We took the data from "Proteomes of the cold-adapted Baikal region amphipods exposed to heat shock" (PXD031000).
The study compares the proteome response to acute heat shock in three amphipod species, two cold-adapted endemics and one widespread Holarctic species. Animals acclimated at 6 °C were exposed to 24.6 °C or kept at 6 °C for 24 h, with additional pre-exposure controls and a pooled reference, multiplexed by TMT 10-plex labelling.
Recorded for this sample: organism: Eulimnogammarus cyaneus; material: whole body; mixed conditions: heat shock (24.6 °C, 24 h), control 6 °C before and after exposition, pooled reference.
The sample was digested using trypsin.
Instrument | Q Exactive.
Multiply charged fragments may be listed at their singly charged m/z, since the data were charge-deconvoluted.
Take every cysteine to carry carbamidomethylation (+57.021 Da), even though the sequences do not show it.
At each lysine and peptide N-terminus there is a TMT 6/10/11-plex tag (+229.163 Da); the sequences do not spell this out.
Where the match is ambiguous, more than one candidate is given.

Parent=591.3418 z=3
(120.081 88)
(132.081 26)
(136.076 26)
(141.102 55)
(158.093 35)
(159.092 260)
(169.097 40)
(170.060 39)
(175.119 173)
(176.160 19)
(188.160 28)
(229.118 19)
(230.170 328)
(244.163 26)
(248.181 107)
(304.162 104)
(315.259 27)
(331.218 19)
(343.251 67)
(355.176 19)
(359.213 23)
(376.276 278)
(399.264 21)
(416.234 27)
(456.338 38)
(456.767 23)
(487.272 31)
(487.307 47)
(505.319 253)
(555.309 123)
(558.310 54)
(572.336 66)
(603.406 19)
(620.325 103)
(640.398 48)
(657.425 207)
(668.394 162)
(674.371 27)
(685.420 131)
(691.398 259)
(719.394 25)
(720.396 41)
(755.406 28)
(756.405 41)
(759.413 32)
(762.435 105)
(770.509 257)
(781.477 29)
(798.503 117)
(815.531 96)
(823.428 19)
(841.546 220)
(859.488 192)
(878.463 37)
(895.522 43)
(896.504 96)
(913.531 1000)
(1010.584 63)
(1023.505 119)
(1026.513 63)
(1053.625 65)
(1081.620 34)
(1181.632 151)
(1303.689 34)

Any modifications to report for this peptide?
Nope.

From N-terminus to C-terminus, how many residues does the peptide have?
Residues: 11.

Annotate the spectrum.
| m/z | ion |
|---|---|
| 376.276 | y1 +K |
| 505.319 | y2 +E |
| 691.398 | y3 +W |
| 762.435 | y4 +A |
| 859.488 | y5 +P |
| 572.336 | b3 +REG |
| 685.420 | b4 +L |
| 798.503 | b5 +L |
| 913.531 | b6 +D |
| 1010.584 | b7 +P |
| 1081.620 | b8 +A |
| 487.307 | y2-18 |
| 674.371 | y3-17 |
| 555.309 | b3-17 |
| 668.394 | b4-17 |
| 781.477 | b5-17 |
| 895.522 | b6-18 |
| 896.504 | b6-17 |
| 657.425 | a4 |
| 770.509 | a5 |
| 1053.625 | a8 |
| 141.102 | internal-PA-28 |
| 169.097 | internal-PA |
| 229.118 | internal-LD |
| 355.176 | internal-PAW |
| 159.092 | imm W |
| 230.170 | whole tag |

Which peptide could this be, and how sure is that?
#1 REGLLDPAWEK (confidence 99%)